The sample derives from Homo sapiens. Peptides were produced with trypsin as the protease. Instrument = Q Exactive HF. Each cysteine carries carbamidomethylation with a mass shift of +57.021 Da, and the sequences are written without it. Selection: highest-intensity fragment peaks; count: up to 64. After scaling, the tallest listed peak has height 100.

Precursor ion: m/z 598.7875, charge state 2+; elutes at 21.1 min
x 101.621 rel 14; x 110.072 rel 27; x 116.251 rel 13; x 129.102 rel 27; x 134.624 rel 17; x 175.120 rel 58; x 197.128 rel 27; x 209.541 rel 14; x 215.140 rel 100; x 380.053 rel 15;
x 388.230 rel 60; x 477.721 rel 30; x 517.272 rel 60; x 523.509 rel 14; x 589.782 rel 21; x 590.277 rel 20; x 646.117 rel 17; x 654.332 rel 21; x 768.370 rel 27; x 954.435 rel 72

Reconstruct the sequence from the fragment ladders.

Charge 2+ and m/z 598.7875 put the neutral mass of the precursor at 1195.560 Da.

y series, C-terminal end first, starting from the mass of water plus a proton (19.018):
y1 175.120: +156.102 = R
y 388.230: +213.110 = possibly G + R, or N + V (order not shown)
y 517.272: +129.042 = E
y 654.332: +137.060 = H
y 768.370: +114.038 = N
y 954.435: +186.065 = possibly W, or A + D, or E + G (order not shown)
Taking the last y ion from MH+ leaves 242.13 = possibly E + L/I, or K + N (order not shown)

Reading, N- to C-terminus: {242.13}{186.065}NHE{213.110}R (unresolved stretches are given as masses).

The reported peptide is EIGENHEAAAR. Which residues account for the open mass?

242.13 = EI (calculated 242.127)
186.065 = GE (calculated 186.064)
213.110 = AAA (calculated 213.111)
The peptide's calculated mass is 1195.558 Da.

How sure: near certain
Explained peaks: 110.072 immonium H, 175.120 y(1), 215.140 a(2), 388.230 y(4), 477.721 y(9)++, 517.272 y(5), 589.782 p-H2O++, 590.277 p-NH3++, 654.332 y(6), 768.370 y(7), 954.435 y(9)